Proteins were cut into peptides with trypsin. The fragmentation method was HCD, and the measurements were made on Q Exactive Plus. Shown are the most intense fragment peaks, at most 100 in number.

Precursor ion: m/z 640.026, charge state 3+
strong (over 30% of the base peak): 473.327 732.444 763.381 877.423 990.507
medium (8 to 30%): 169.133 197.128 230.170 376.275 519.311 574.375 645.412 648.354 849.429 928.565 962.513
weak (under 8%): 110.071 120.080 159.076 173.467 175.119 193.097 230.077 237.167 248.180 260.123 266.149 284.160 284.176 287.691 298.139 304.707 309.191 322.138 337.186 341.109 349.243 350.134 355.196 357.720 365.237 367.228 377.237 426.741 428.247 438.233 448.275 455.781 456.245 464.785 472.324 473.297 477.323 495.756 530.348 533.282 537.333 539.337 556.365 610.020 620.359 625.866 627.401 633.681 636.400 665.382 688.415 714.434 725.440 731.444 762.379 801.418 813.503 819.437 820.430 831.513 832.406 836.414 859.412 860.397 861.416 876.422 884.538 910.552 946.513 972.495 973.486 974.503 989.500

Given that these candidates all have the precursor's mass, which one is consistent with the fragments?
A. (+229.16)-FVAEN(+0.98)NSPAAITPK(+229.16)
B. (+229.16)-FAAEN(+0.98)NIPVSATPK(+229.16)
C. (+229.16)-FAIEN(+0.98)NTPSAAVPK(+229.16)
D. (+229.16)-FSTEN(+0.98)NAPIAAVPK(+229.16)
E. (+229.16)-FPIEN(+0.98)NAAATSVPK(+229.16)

(B)

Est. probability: 98%
Fragment annotation: 120.08 = imm. F; 159.08 = int SA; 169.13 = int PV-CO; 197.13 = int PV; 230.08 = int N(+0.98)N; 230.17 = whole tag; 237.17 = y2++; 260.12 = int SAT; 266.15 = int PVS-H2O; 284.16 = int PVS; 287.69 = y3++; 349.24 = a1; 355.20 = int PVSA; 357.72 = y5-H2O++; 376.28 = y1; 377.24 = b1; 448.28 = b2; 455.78 = y7-H2O++; 456.25 = int PVSAT; 464.79 = y7++; 473.33 = y2; 519.31 = b3; 556.37 = y3-H2O; 574.38 = y3; 620.36 = a4; 627.40 = y4-H2O; 645.41 = y4; 648.35 = b4; 714.43 = y5-H2O; 732.44 = y5; 763.38 = b5; 813.50 = y6-H2O; 831.51 = y6; 849.43 = a6; 859.41 = b6-H2O; 860.40 = b6-NH3; 877.42 = b6; 910.55 = y7-H2O; 928.57 = y7; 962.51 = a7; 972.50 = b7-H2O; 973.49 = b7-NH3; 990.51 = b7